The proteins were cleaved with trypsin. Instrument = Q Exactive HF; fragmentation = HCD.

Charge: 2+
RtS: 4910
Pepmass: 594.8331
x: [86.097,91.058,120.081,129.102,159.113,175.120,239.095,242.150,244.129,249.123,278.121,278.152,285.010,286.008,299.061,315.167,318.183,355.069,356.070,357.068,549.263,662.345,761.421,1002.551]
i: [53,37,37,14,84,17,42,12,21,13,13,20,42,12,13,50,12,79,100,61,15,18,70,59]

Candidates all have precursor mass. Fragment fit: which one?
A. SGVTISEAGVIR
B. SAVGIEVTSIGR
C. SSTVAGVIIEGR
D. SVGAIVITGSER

Answer: D, SVGAIVITGSER. b and y ions matched in the spectrum: 2 for A, 3 for B, 1 for C and 7 for D.

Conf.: 99%
Identified fragments: 175.120 [y1], 549.263 [y5], 662.345 [y6], 761.421 [y7], 1002.551 [y10], 244.129 [b3], 315.167 [b4], 159.113 [a2], 242.150 [internal GAI], 86.097 [imm L/I]